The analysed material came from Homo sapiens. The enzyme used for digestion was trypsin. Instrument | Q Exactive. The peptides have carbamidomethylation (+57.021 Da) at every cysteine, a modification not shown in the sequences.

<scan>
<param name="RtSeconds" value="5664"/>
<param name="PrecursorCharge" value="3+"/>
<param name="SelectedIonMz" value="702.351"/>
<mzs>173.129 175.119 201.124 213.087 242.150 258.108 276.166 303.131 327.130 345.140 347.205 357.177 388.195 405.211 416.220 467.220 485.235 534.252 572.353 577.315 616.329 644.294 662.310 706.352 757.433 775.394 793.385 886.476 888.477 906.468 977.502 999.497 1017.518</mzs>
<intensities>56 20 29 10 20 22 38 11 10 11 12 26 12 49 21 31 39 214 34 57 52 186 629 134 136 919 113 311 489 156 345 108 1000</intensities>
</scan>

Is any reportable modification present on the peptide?
No, nothing to report.

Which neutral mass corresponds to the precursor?
2104.031 Da, found by subtracting 1.00728 from the m/z and multiplying the difference by 3.

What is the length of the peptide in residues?
18 amino acid residues.

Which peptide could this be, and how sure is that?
{"SLSSQLQDTQELLQEETR": 0.99}

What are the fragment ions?
173.129 = a2, 175.119 = y1, 201.124 = b2, 242.150 = int. QL, 258.108 = int. QE, 276.166 = y2, 303.131 = int. SSQ, 327.130 = int. QDT-H2O, 345.140 = int. QDT, 357.177 = b4-H2O, 405.211 = y3, 485.235 = b5-H2O, 534.252 = y4, 616.329 = b6, 644.294 = y5-H2O, 662.310 = y5, 775.394 = y6, 793.385 = y13-NH3²⁺, 888.477 = y7, 1017.518 = y8